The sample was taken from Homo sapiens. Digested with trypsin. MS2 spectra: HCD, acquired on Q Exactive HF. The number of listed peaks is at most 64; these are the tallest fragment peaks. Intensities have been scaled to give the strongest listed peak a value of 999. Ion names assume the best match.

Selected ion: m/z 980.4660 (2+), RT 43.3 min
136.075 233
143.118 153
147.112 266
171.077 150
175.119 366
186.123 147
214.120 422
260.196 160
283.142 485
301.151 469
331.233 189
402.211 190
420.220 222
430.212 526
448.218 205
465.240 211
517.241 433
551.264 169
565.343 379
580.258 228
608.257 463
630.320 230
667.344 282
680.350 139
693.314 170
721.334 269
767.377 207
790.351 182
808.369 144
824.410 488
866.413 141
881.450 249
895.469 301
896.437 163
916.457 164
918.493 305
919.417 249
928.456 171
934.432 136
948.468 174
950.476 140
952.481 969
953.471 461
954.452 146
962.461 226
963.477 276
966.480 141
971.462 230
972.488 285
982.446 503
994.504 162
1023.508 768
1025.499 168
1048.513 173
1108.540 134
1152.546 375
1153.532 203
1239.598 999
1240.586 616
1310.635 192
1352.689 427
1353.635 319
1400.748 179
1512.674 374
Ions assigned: 147.112: y1 +K, 260.196: y2 +L, 331.233: y3 +A, 565.343: y5 +SF, 680.350: y6 +D, 824.410: y8 +GS, 895.469: y9 +A, 952.481: y10 +G, 1023.508: y11 +A, 1152.546: y12 +E, 1239.598: y13 +S, 1352.689: y14 +L, 1512.674: y15 +C(+57.02), 214.120: b2 +(+57.02)-VG, 301.151: b3 +S, 448.218: b4 +F, 608.257: b5 +C(+57.02), 721.334: b6 +L, 808.369: b7 +S, 283.142: b3-18, 430.212: b4-18, 790.351: b7-18, 186.123: a2, 580.258: a5, 971.462: prec-18(2+)
Peptide: (+57.02)-VGSFC(+57.02)LSEAGAGSDSFALK
Confidence in the match: 75%
Precursor neutral mass: 1958.917 Da